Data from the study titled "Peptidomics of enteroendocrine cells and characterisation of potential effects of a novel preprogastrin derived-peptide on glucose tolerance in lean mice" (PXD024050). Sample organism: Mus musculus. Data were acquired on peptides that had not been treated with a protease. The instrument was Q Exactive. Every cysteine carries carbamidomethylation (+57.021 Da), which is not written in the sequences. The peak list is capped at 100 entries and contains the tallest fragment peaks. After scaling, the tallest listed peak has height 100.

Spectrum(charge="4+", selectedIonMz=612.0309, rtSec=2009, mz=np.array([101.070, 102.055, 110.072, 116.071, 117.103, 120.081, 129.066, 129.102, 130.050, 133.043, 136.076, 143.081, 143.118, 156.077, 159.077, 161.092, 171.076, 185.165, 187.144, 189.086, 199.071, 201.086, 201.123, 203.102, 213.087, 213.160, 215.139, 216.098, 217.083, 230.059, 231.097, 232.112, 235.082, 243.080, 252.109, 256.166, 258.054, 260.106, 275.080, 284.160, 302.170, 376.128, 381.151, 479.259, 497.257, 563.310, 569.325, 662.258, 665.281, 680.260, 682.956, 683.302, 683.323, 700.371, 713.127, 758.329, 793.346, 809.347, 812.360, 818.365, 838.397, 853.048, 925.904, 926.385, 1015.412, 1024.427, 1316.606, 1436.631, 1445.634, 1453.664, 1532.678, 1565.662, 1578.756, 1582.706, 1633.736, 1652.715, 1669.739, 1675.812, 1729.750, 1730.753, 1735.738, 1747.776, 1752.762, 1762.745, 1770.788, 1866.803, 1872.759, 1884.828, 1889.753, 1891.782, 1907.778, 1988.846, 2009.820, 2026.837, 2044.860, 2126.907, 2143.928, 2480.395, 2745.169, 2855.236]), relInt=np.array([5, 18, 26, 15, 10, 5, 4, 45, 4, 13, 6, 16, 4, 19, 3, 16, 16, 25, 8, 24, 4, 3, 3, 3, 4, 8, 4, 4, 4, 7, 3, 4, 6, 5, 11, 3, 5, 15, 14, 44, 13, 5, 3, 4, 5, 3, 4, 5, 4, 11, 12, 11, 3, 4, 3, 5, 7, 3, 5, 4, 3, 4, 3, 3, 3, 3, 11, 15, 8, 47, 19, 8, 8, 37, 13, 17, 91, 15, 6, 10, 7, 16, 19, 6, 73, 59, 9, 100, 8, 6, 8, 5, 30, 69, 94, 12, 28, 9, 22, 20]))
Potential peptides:
1. STIVCNTSEGGRWGQEQRENH (confident, 99%)
Monoisotopic mass: 2444.0887 Da | Intensity explained: 67% | Bonds covered: 11 of 20 | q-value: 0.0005 | Source protein: Galectin-2 (Lgals2, Q9CQW5) | Organism: Mus musculus | Observed mass: 2444.094 Da | Order taken from the database: S1-T2, G10-Q15, Q17-N20
Annotated peaks: 1884.828 y16, 2044.860 y17, 1669.739 y14, 1770.788 y15, 2026.837 y17-H2O, 1866.803 y16-H2O, 1453.664 y12, 284.160 b3-H2O, 1582.706 y13, 2143.928 y18, 110.072 imm. H, 185.165 internal IV-CO, 189.086 b2, 1752.762 y15-H2O, 156.077 y1, 102.055 imm. E, 1652.715 y14-NH3, 171.076 b2-H2O, 161.092 a2, 1436.631 y12-NH3, 260.106 internal VC, 275.080 internal CN, 1633.736 b15, 133.043 imm. C(cam), 302.170 b3, 2126.907 y18-NH3, 252.109 y2-H2O, 213.160 internal IV, 187.144 internal TI-CO, 376.128 internal CNT, 812.360 y6, 101.070 imm. Q, 215.139 internal TI, 216.098 internal NT, 232.112 internal VC-CO, 217.083 internal SE, 199.071 internal SE-H2O, 381.151 y3-H2O, 683.323 y5